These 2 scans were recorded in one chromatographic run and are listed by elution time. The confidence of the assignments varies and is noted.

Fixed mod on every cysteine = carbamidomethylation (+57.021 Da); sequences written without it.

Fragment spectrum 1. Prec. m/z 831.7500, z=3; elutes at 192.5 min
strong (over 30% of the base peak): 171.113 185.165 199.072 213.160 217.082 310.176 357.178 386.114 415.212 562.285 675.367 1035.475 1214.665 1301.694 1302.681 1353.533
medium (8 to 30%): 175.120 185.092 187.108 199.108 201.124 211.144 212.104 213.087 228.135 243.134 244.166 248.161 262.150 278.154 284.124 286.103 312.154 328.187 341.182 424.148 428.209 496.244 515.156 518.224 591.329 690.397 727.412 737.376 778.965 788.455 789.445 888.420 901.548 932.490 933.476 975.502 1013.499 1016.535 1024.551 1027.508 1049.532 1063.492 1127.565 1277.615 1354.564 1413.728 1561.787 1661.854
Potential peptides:
* VLDTSESVTMQSPTDILLFHMK isolated at M+1 [50%]
* VLDTSESVTMQ[Deamidated]SPTDILLFHMK [40%]
A deamidated peptide is hard to tell from a heavier isotope of the unmodified one.
Annotation, assuming the first:
185.165,a2
1301.694,y11
1214.665,y10
310.176,b3-H2O
562.285,y4
415.212,y3
213.160,b2
675.367,y5
788.455,y6
328.187,b3
901.548,y7
1661.854,y14
278.154,y2
1063.492,b10

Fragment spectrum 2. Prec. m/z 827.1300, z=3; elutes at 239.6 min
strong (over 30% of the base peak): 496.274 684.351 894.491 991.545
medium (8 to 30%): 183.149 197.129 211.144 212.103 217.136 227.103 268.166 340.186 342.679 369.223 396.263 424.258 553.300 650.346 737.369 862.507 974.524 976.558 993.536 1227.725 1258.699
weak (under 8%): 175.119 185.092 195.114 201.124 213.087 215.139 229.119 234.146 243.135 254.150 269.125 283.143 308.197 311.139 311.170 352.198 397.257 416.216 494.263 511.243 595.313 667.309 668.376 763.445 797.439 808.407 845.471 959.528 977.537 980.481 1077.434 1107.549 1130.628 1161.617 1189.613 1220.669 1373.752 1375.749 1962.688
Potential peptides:
* IMPGVGLPELVNPGLPPLPSMPPR isolated at M+1 [90%]
Elemental formula: C114H188N28O29S2
Annotation:
991.545,y9
496.274,y9^2
684.351,y6
894.491,b9
424.258,internal-LVNP
1258.699,y12
212.103,internal-NP
227.103,internal-PE
340.186,internal-LPE
211.144,internal-LP
183.149,internal-LP-CO
974.524,y9-NH3
268.166,internal-GLP
342.679,y6^2
553.300,internal-PELVN
217.136,a2
369.223,y3
311.170,internal-VNP
308.197,internal-LPP
254.150,internal-PGV
243.135,internal-EL
175.119,y1
797.439,y7
269.125,internal-NPG
668.376,b7
215.139,internal-EL-CO
352.198,y3-NH3
1220.669,b12
195.114,internal-PP
185.092,internal-PS

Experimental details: The analysed material came from Homo sapiens. Colon mucosa biopsies from ulcerative colitis patients (non-inflamed tissue) and healthy controls were profiled by label-free proteomics to study the host-microbial interacting surface. Ten patients and ten controls were sampled, and each biopsy was analysed in technical triplicate in one batch. Experimental condition: material: colon mucosa biopsy (sigmoid); clinical group: healthy control; method: nanoLC C18, Q Exactive Plus, positive DDA, label-free. Spectra were acquired by HCD fragmentation.